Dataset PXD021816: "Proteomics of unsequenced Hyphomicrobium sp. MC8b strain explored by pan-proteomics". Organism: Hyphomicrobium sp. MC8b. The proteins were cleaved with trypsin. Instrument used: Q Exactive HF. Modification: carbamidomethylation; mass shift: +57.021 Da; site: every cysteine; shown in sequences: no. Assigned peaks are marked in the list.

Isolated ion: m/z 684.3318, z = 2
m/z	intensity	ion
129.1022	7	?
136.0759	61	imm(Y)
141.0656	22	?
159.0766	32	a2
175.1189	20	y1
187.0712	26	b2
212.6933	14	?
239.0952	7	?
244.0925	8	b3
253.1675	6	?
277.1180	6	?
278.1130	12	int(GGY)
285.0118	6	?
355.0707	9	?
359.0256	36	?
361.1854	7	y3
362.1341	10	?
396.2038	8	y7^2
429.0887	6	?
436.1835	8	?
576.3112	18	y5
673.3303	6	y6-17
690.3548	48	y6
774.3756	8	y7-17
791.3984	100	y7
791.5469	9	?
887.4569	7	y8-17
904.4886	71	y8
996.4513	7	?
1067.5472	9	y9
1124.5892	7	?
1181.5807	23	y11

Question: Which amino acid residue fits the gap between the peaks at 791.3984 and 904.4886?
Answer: Taking the difference yields 113.0902, in agreement with leucine or isoleucine (L/I), residue mass 113.0841.

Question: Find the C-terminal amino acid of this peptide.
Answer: R (arginine).

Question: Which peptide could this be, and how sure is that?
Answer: GEGGYLTNSKGER, almost certain